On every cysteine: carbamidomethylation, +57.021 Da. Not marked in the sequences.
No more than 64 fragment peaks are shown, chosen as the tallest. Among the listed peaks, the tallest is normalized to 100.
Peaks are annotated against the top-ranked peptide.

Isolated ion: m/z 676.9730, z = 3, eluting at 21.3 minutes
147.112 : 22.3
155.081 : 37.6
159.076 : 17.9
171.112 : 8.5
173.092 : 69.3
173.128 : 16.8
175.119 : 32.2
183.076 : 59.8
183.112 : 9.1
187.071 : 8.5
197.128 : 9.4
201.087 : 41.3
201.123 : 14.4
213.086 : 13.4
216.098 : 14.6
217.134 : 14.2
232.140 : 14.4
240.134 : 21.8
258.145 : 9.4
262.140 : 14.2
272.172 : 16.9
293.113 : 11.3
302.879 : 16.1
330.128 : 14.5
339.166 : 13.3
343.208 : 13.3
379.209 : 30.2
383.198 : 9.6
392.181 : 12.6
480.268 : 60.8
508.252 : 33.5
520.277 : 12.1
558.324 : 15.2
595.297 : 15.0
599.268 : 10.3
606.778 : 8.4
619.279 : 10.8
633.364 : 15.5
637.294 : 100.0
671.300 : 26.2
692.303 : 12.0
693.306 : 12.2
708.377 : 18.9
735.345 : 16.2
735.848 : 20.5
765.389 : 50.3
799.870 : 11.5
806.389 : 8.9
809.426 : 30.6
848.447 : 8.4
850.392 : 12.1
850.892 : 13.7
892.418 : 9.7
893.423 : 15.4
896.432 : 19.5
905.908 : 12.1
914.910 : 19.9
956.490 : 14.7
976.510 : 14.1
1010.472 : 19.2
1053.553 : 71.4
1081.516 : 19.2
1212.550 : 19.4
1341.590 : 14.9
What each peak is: 175.119 (y1), 232.140 (y2), 379.209 (y3), 508.252 (y4), 637.294 (y5), 765.389 (y6), 383.198 (y6²⁺), 896.432 (y7), 1010.472 (y8), 1081.516 (y9), 1212.550 (y10), 606.778 (y10²⁺), 1341.590 (y11), 671.300 (y11²⁺), 735.345 (y12²⁺), 799.870 (y13²⁺), 850.392 (y14²⁺), 914.910 (y15²⁺), 201.087 (b2), 330.128 (b3), 619.279 (y5-H2O), 905.908 (y15-H2O²⁺), 183.076 (b2-H2O), 173.092 (a2), 240.134 (internal EK-H2O), 258.145 (internal EK), 735.848 (y12²⁺+i), 850.892 (y14²⁺+i)
Putative peptide: (+42.01)-SAETEKEMANMKEEFGR, 0.90
Mods: acetylation on the N-terminus
Intensity explained: 54%
Protein: Myosin-6 (Myh6, Q02566)
Position in protein: 844-860
Taxon: Mus musculus
Observed mass: 2027.897 Da
Order not fixed by the main ion series: S1-A2

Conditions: The material is from Mus musculus. Sample conditions: genotype: wild type; treatment: IgG control pull-down. Protein cleavage by trypsin. These are HCD spectra acquired on Q Exactive.